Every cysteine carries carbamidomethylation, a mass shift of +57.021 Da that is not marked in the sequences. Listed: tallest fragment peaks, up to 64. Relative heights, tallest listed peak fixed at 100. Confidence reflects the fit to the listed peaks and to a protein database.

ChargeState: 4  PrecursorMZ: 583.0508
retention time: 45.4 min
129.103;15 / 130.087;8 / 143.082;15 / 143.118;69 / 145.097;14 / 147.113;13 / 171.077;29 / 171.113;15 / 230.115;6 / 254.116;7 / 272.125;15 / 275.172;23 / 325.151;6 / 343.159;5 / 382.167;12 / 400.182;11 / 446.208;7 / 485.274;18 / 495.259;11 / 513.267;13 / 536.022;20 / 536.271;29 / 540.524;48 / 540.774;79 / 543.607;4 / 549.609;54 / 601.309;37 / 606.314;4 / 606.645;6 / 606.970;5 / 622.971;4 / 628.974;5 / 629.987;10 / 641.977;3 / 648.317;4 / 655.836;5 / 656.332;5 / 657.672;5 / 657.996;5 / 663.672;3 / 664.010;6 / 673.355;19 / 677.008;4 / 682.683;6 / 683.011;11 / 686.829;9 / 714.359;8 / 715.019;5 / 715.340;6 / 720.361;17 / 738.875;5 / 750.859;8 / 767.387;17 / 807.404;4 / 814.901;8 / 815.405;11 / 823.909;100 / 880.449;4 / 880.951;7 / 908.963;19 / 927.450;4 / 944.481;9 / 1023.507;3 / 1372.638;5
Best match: GLP(ox)GTAGLP(ox)GM(ox)KGHRGFSGLDGAK - likely, 75%; alternatively GLP(ox)GTAGLP(ox)GMKGH(ox)RGFSGLDGAK - long shot, 10%
Observed mass: 2328.174 Da
Marked peaks for the first candidate:
mz,ion
129.103,y1-H2O
130.087,y1-NH3
143.082,P(ox)G-CO internal
143.118,a2
147.113,y1
171.077,P(ox)G internal
171.113,b2
230.115,GTA internal
254.116,P(ox)GT-H2O internal
272.125,P(ox)GT internal
275.172,y3
400.182,P(ox)GTAG internal
446.208,P(ox)GM(ox)K internal
485.274,y5-H2O
495.259,b6-H2O
513.267,b6
540.524,y22 4+
540.774,y22 4+ M+1
549.609,y16 3+
601.309,y12 2+
606.314,y18 3+
606.645,y18 3+ M+1
629.987,y19 3+
663.672,y20 3+
664.010,y20 3+ M+1
682.683,y21 3+
720.361,y22 3+
738.875,y14 2+
767.387,y15 2+
814.901,y16-H2O 2+
815.405,y16-H2O 2+ M+1
823.909,y16 2+
880.449,y17 2+
880.951,y17 2+ M+1
908.963,y18 2+
944.481,y19 2+
1023.507,y21 2+

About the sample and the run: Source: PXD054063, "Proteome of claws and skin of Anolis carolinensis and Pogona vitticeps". The study's record names Anolis carolinensis and Pogona vitticeps. Sample details: material: back skin. The protease used was trypsin. Instrument: Orbitrap Exploris 480 (fragmentation by HCD).